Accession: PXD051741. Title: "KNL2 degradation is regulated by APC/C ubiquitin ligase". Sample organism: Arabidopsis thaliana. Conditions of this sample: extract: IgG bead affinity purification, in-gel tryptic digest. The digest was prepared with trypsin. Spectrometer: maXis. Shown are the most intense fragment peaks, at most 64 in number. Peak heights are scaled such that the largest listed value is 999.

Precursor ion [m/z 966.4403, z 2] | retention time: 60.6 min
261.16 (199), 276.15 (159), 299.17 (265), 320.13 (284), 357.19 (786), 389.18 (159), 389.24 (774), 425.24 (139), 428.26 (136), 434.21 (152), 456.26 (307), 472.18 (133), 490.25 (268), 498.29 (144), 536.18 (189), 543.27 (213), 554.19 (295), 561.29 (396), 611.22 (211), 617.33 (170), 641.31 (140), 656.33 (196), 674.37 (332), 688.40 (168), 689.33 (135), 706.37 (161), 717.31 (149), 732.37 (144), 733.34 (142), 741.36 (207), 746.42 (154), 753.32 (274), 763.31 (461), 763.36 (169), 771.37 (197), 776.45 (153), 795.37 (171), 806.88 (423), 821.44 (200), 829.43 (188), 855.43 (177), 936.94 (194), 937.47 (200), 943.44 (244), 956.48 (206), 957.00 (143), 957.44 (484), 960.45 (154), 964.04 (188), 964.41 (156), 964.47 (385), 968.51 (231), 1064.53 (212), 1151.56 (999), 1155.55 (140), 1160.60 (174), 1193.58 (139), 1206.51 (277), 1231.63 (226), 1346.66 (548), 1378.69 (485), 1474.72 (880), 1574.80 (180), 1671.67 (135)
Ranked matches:
- DGFSM(ox)GGISQDFLADDIK [near certain]
Formula: C83H126N20O31S
Precursor mass error: +2.2 ppm
Explained intensity: 34%
Cleavages seen: 10 of 17
Organism: Arabidopsis thaliana
Neutral mass: 1930.866 Da
Order taken from the database: D1-F3, G7-I8, Q10-D11, D15-K18
Peak identities: 320.13: b3+, 490.25: y4+, 536.18: b5-H2O+, 543.27: y5-H2O+, 554.19: b5+, 561.29: y5+, 611.22: b6+, 674.37: y6+, 763.31: b8-H2O+, 763.36: y14++, 806.88: y15++, 821.44: y7+, 957.44: precursor-H2O++, 1064.53: y9+, 1151.56: y10+, 1378.69: y13+